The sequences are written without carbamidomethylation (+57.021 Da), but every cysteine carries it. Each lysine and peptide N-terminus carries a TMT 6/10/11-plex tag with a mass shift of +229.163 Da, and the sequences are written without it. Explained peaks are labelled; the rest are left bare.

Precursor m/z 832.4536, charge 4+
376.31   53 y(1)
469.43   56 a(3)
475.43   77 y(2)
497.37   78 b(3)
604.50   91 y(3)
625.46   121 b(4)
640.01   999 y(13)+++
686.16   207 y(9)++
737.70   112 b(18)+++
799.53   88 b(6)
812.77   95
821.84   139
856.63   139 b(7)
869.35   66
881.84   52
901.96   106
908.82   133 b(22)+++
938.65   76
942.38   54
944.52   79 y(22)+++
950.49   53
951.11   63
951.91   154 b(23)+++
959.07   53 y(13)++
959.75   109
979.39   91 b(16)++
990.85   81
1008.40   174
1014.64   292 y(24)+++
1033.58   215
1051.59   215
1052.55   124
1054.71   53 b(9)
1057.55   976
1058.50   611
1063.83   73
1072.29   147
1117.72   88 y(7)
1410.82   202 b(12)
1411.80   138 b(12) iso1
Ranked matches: {"GPIQSSGPTIQDYLNRPRPTWEEVK": "95%"}
Modifications: only the fixed ones | Molecular formula: C143[13C]8H238N38[15N]2O44 | Calculated mass: 3325.7825 Da | Precursor mass error: +0.8 ppm | Share of listed intensity explained: 49% | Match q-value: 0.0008 | Protein match: Protein FAM133B (FAM133B, Q5BKY9) | Position in protein: 21-45 | Species: Homo sapiens | Neutral mass: 3325.785 Da

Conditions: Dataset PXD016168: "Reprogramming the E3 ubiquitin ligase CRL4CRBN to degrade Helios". Organism of origin: Homo sapiens. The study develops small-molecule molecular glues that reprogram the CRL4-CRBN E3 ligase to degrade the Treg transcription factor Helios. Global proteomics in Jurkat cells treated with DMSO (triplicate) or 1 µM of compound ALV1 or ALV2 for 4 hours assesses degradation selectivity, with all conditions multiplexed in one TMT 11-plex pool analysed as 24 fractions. Recorded for this sample: run type: fraction series; strain: Jurkat; material: cells; health: T-cell acute lymphoblastic leukemia cell line; time: 4 hours; tmt channels: vehicle (DMSO) x3, ALV1 1 µM, ALV2 1 µM; fraction: 14. The digest was prepared with trypsin. The measurements used Orbitrap Fusion Lumos as the mass spectrometer and CID for fragmentation. MS2 resolution: low (0.5 m/z tolerance).